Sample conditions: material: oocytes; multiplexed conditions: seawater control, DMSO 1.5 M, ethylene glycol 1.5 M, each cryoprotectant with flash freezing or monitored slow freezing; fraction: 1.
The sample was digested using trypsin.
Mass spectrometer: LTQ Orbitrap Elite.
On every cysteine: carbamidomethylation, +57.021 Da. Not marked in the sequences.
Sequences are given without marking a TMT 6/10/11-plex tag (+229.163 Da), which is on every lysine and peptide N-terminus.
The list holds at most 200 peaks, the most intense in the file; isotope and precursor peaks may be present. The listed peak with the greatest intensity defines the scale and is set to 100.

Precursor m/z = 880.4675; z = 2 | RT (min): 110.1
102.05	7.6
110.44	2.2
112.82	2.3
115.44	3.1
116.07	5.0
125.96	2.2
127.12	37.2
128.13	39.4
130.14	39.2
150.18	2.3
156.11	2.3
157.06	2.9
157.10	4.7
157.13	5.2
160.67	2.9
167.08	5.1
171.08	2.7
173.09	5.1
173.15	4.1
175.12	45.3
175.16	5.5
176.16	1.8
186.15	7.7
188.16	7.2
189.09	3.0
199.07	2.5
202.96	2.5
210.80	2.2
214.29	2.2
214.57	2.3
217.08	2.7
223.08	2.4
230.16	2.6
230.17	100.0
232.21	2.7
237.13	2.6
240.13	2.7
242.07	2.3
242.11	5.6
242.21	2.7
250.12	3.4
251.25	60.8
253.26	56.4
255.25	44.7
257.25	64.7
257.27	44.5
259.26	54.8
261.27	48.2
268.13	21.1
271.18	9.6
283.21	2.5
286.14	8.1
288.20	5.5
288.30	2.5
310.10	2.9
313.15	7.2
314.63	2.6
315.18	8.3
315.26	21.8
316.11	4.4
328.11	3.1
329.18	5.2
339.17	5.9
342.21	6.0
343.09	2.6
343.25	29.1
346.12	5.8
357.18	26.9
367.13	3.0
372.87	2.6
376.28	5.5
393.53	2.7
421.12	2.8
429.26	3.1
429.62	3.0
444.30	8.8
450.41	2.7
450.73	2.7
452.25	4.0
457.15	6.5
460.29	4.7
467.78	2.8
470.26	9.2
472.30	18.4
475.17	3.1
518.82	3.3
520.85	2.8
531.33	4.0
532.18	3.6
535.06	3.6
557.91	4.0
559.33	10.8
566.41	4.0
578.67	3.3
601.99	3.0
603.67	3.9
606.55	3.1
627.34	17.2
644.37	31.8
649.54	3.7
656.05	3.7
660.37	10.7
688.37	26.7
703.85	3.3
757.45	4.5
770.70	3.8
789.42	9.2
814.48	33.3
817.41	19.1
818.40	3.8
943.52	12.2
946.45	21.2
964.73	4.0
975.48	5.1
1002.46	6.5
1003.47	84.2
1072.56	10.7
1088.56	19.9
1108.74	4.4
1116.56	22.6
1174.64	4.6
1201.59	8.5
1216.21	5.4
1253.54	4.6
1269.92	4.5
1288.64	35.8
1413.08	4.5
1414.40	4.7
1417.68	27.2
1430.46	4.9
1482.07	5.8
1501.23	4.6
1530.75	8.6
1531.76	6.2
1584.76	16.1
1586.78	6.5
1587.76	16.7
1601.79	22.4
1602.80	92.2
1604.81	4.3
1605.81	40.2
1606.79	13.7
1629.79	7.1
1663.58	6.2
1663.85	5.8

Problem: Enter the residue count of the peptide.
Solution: It contains 14 residues.

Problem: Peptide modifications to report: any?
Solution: No reportable modification.

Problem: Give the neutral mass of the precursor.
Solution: Neutral mass: 1758.920 Da; formula: (m/z − 1.00728) × 2.

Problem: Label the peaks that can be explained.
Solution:
y1: 175.12
y2: 288.20
y4: 460.29
y6: 644.37
y7: 757.45
y8: 814.48
y9: 943.52
y10: 1072.56
y11: 1201.59
y12: 1288.64
y13: 1417.68
b1: 343.25
b2: 472.30
b3: 559.33
b4: 688.37
b5: 817.41
b6: 946.45
b7: 1003.47
b8: 1116.56
y2-17: 271.18
y3-17: 342.21
y6-17: 627.34
a1: 315.26
a2: 444.30
a3: 531.33
a4: 660.37
a5: 789.42
a7: 975.48
a8: 1088.56
internal PST-18: 268.13
internal PST: 286.14
internal EEG: 316.11
internal ESE-18: 328.11
internal ESE: 346.12
internal PSTA: 357.18
internal PSTAI: 470.26
internal ESEE: 475.17
imm. E: 102.05
intact tag: 230.17
reporter: 127.12
reporter: 128.13
reporter: 130.14

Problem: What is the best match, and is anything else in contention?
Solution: LESEEEGIPSTAIR (prob. 99%)

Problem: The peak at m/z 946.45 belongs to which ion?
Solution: m/z 946.45 = b6; the first 6 residues (LESEEE), charge 1+.

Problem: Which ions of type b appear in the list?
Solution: b1, b2, b3, b4, b5, b6, b7 and b8.